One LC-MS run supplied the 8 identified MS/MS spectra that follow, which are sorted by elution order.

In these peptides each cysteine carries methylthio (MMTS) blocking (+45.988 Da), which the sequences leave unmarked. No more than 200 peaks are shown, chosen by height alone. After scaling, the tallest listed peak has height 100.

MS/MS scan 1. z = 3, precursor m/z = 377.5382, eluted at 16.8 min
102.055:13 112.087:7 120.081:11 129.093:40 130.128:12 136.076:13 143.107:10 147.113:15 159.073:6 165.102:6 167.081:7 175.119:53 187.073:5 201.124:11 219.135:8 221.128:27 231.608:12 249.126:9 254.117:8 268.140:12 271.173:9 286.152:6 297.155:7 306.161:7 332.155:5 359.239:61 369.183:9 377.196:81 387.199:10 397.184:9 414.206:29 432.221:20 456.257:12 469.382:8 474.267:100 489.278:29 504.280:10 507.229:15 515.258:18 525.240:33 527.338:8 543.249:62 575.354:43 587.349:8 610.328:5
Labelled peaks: y1 +R at 175.12, y3 +AL at 359.24, y4 +D at 474.27, y5 +L at 587.35, b2 +ER at 286.15, b4 +EQ at 543.25, y2-NH3 at 271.17, y4-H2O at 456.26, b2-H2O at 268.14, b3-H2O at 397.18, b4-H2O at 525.24, a1 at 102.06, a3 at 387.20, a4 at 515.26, internal-DA at 187.07, internal-REQ at 414.21, imm. R-NH3 at 112.09
Best candidate: EREQLDALR as its M+1 isotope, probability 99%
Modified residues: none
Chemical formula: C46H80N16O17
Backbone bonds with an ion: 5 of 8

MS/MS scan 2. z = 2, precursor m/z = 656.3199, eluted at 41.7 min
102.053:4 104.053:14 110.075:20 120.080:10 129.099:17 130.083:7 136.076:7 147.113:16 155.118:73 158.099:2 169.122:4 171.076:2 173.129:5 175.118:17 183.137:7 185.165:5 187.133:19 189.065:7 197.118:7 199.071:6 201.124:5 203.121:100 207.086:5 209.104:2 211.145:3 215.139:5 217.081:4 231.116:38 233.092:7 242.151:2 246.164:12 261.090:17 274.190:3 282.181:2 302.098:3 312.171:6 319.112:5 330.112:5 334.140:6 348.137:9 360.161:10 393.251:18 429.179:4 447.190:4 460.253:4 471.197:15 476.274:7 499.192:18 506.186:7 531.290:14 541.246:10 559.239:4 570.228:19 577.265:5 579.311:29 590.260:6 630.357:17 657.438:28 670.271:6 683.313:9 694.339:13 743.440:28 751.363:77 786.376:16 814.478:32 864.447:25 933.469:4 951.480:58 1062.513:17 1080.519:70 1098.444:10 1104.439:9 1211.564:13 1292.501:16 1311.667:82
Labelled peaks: y1 +K at 147.11, y3 +FV at 393.25, y5 +GE at 579.31, y6 +D at 694.34, y7 +G at 751.36, y8 +L at 864.45, y9 +S at 951.48, y10 +E at 1080.52, y11 +M at 1211.56, b2 +VM at 231.12, b3 +E at 360.16, b4 +S at 447.19, y9-H2O at 933.47, y10-H2O at 1062.51, b4-H2O at 429.18, a2 at 203.12, internal-SL-CO at 173.13, internal-ES-H2O at 199.07, internal-SL at 201.12, internal-ES at 217.08, internal-ME at 261.09, internal-DGE at 302.10, internal-GEF at 334.14, imm. M at 104.05, imm. F at 120.08
Best candidate: VMESLGDGEFVK as its M+1 isotope, probability 99%
Modified residues: none
Chemical formula: C57H91N13O20S
Backbone bonds with an ion: 9 of 11

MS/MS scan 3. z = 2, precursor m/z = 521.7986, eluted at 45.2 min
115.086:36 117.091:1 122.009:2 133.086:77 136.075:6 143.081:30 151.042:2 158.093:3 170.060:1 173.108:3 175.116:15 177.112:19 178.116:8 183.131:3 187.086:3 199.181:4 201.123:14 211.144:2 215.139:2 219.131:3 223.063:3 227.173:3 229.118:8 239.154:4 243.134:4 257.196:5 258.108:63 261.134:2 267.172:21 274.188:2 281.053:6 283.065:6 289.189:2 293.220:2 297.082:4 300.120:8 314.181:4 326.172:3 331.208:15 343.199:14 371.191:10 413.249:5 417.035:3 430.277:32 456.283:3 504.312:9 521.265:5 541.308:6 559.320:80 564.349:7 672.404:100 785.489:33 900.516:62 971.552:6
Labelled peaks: y2 +VR at 274.19, y3 +G at 331.21, y4 +V at 430.28, y5 +E at 559.32, y6 +L at 672.40, y7 +L at 785.49, y8 +D at 900.52, y9 +A at 971.55, b2 +AA at 143.08, b3 +D at 258.11, b4 +L at 371.19, y1-NH3 at 158.09, y3-NH3 at 314.18, y4-NH3 at 413.25, y5-H2O at 541.31, a2 at 115.09, a4 at 343.20, internal-LL-CO at 199.18, internal-DL-CO at 201.12, internal-LE-CO at 215.14, internal-LL at 227.17, internal-DL at 229.12, internal-LE at 243.13
Best candidate: AADLLEVGVR, probability 99%
Modified residues: none
Chemical formula: C45H79N13O15
Backbone bonds with an ion: 8 of 9

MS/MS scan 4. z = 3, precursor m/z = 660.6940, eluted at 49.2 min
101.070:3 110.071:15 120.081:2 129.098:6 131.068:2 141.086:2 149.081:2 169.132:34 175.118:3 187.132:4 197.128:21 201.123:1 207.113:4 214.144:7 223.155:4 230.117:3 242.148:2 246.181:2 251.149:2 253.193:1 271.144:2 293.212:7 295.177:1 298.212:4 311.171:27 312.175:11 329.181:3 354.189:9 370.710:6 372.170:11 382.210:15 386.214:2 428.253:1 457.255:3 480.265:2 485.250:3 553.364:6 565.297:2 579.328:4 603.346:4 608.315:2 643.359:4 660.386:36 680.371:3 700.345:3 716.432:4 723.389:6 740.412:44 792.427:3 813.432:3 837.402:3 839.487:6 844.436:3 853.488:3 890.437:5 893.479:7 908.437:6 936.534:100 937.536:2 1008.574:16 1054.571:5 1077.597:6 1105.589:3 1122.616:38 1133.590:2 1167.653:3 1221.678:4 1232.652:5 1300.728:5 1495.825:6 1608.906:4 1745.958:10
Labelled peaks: y2 +VK at 246.18, y5 +QTQ at 603.35, y6 +I at 716.43, y7 +H at 853.49, y9 +NS at 1054.57, y10 +L at 1167.65, y13 +SQL at 1495.83, y14 +I at 1608.91, y15 +H at 1745.96, b3 +SFH at 372.17, b4 +I at 485.25, b6 +SQ at 700.35, b7 +L at 813.43, b12-H2O 2+ at 680.37, a2 at 207.11, a4 at 457.26, imm. Q at 101.07, imm. H at 110.07, imm. F at 120.08
Best candidate: SFHISQLLNSHIQTQVK, probability 98%
Modified residues: none
Chemical formula: C88H142N26O26
Backbone bonds with an ion: 10 of 16

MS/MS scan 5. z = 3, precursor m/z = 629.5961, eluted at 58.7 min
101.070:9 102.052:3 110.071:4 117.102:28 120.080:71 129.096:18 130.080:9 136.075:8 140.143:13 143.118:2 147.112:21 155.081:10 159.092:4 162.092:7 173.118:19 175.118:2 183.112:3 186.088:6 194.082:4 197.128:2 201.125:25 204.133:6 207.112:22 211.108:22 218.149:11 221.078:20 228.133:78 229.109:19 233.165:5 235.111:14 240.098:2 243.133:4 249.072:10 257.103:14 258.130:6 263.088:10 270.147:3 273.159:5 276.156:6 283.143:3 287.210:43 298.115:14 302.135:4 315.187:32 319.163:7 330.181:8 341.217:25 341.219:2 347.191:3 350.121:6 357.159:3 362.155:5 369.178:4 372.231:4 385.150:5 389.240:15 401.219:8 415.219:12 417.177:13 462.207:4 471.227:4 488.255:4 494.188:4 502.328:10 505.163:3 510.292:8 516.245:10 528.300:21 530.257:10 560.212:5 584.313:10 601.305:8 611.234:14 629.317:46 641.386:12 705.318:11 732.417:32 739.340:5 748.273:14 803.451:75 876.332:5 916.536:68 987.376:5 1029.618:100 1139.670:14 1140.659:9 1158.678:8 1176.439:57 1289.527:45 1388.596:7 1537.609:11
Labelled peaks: y1 +K at 147.11, y2 +A at 218.15, y3 +E at 347.19, y6 +HCD at 748.27, y7 +Q at 876.33, y9 2+ +DQ at 560.21, y10 +G at 1176.44, y11 +L at 1289.53, y12 +V at 1388.60, b2 +FS at 235.11, y2-NH3 at 201.13, y8-NH3 at 987.38, y8-NH3 2+ at 494.19, b3-H2O at 330.18, a2 at 207.11, internal-SIC at 350.12, internal-ICV at 362.16, imm. Q at 101.07, imm. H at 110.07, imm. F at 120.08
Best candidate: FSICVLGDQQHCDEAK as its M+2 isotope, probability 99%
Modified residues: only the fixed ones
Chemical formula: C77H121N21O26S4
Backbone bonds with an ion: 10 of 15

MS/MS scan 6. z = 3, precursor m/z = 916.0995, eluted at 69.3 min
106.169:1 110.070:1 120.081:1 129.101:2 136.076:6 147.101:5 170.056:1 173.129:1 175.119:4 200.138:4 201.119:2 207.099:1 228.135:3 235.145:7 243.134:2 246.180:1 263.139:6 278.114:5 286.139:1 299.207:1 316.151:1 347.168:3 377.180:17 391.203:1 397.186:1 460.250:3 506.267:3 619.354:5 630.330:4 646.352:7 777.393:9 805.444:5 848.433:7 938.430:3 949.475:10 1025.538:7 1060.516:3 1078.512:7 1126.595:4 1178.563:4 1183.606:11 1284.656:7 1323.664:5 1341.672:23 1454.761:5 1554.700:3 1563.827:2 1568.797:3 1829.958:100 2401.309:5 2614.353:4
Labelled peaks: y1 +R at 175.12, y3 +GD at 347.17, y4 +I at 460.25, y6 +SV at 646.35, y7 +M at 777.39, y8 +A at 848.43, y9 +T at 949.48, y10 +E at 1078.51, b3 +VTD at 316.15, b10 at 1178.56, b14 at 1554.70, y10-H2O at 1060.52, a2 at 173.13, internal-IGD at 286.14, imm. Y at 136.08
Best candidate: VTDYAEEKEISSSDLETAMSVIGDR as its M+1 isotope, probability 90%
Modified residues: none
Chemical formula: C114H185N29O47S
Backbone bonds with an ion: 11 of 24

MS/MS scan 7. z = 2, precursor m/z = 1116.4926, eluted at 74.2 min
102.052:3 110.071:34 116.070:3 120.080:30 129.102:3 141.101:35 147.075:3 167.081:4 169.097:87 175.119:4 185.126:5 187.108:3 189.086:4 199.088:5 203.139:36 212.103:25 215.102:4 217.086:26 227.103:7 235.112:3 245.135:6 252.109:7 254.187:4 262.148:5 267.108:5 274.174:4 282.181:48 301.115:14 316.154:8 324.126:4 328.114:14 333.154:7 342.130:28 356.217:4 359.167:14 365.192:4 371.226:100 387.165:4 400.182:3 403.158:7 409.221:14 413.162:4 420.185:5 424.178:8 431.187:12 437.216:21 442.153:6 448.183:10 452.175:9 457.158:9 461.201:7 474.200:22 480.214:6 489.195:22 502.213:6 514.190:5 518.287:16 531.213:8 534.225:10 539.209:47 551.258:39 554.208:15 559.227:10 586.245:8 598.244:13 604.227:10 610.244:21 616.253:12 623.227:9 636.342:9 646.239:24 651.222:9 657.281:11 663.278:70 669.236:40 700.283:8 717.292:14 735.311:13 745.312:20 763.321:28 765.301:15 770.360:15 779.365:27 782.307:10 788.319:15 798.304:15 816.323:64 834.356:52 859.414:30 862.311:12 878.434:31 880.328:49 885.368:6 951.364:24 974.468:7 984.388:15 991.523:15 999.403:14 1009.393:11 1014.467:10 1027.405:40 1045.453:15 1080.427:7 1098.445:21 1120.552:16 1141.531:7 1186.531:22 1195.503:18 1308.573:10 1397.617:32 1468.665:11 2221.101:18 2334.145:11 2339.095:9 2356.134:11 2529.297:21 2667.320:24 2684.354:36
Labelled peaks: y2 +LA at 203.14, y3 +A at 274.17, y4 +P at 371.23, y5 +F at 518.29, y8 +PED at 859.41, y11 +PDD at 1186.53, y13 +PN at 1397.62, y14 +A at 1468.67, b3 +SEV at 316.15, b5 +DQ at 559.23, b6 +G at 616.25, b7 +F at 763.32, b8 +A at 834.36, b10 +PN at 1045.45, y2-H2O at 185.13, b4-H2O at 413.16, b6-H2O at 598.24, b7-H2O at 745.31, a2 at 189.09, internal-PAL at 282.18, internal-DQG at 301.12, internal-PDD at 328.11, internal-QGF at 333.15, internal-DPE at 342.13, internal-VDQG at 400.18, internal-PNPD at 424.18, internal-DFPA at 431.19, internal-NPDD at 442.15, internal-DQGF at 448.18, internal-PEDF at 489.20, internal-PNPDD at 539.21, internal-PDDPE at 554.21, internal-PEDFP at 586.25, internal-PEDFPA at 657.28, internal-PDDPED at 669.24, imm. F at 120.08
Best candidate: SEVDQGFAPNPDDPEDFPALA as its M+1 isotope, probability 99%
Modified residues: none
Chemical formula: C98H139N23O37
Backbone bonds with an ion: 11 of 20

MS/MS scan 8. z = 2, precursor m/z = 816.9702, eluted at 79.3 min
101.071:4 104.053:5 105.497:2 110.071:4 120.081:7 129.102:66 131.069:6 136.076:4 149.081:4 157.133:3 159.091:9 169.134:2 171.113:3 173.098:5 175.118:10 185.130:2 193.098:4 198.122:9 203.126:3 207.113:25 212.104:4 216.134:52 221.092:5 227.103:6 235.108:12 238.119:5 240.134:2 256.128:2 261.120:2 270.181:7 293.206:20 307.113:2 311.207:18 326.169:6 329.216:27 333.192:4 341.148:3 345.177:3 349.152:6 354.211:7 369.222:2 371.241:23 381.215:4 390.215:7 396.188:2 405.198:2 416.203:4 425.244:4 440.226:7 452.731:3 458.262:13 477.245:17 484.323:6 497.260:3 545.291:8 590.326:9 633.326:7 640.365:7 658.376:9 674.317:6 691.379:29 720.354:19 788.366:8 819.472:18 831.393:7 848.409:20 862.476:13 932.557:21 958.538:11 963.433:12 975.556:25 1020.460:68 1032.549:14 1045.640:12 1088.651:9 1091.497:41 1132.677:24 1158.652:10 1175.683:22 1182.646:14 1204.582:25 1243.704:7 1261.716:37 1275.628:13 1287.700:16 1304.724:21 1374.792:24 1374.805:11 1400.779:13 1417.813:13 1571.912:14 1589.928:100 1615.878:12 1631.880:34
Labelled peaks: y2 +WK at 333.19, y3 +G at 390.22, y4 +S at 477.25, y5 +L at 590.33, y6 +T at 691.38, y7 +K[Carbamyl] at 862.48, y8 +L at 975.56, y9 +I at 1088.65, y10 +S at 1175.68, y11 +E at 1304.72, y12 +I at 1417.81, b2 +SK at 216.13, b3 +I at 329.22, b4 +E at 458.26, b5 +S at 545.29, b6 +I at 658.38, b11 at 1243.70, y1-H2O at 129.10, y8-NH3 at 958.54, y10-NH3 at 1158.65, y11-NH3 at 1287.70, y12-NH3 at 1400.78, b2-H2O at 198.12, b3-H2O at 311.21, b6-H2O at 640.37, imm. W at 159.09
Best candidate: SKIESILK[Carbamyl]TLSGWK, probability 85%
Modified residues: carbamylation on K8
Chemical formula: C74H125N19O22
Backbone bonds with an ion: 11 of 13

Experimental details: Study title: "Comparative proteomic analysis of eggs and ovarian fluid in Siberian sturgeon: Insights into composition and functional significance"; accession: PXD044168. The sample is from Acipenser baerii. Comparative proteomic study of eggs and ovarian fluid collected from the same five hormonally stimulated Siberian sturgeon females in the spawning season. The aim was to characterise the protein composition of both materials and identify differentially abundant proteins and their functions. Digestion of the proteins employed trypsin. Instrument = Orbitrap Exploris 480.